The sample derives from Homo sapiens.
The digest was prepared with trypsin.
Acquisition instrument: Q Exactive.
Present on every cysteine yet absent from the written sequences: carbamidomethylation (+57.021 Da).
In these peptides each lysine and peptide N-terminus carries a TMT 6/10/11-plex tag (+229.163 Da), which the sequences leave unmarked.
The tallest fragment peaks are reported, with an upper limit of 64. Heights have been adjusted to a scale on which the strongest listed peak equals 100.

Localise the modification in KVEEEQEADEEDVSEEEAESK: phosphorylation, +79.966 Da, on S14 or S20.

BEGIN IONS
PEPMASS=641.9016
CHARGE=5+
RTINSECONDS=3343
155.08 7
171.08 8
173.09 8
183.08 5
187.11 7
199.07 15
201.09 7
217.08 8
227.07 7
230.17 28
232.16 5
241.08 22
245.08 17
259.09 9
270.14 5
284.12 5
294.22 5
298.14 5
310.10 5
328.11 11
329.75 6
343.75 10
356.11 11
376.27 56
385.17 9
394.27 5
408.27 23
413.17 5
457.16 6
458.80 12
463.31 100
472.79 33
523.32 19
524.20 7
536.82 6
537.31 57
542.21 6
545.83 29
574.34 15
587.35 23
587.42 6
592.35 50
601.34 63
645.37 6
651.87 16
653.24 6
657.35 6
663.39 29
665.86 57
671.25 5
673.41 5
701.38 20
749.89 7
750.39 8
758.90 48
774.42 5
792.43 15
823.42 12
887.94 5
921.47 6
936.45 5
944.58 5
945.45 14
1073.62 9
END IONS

The site is S14, that is, KVEEEQEADEEDVS[Phospho]EEEAESK. Putting the modification on S14 matches y2 at 463.31, y4 at 663.39 and y5 at 792.43; putting it on S20 does not.

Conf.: 99%
Fragment ions:
173.09: int EA-CO
183.08: int EA-H2O
199.07: int ES-H2O
201.09: int EA
217.08: int ES
227.07: int DE-H2O
230.17: tag ion
232.16: y2²⁺
241.08: int EE-H2O
245.08: int DE
259.09: int EE
294.22: b1²⁺
343.75: b2²⁺
376.27: y1
408.27: b3²⁺
463.31: y2
472.79: b4²⁺
537.31: b5²⁺
574.34: y3-H2O
587.42: b1
592.35: y3
601.34: b6²⁺
645.37: y4-H2O
657.35: b7-NH3²⁺
663.39: y4
665.86: b7²⁺
701.38: b8²⁺
749.89: b9-H2O²⁺
750.39: b9-NH3²⁺
758.90: b9²⁺
774.42: y5-H2O
792.43: y5
823.42: b10²⁺
887.94: b11²⁺
921.47: y6
936.45: b12-H2O²⁺
944.58: b4
945.45: b12²⁺
1073.62: b5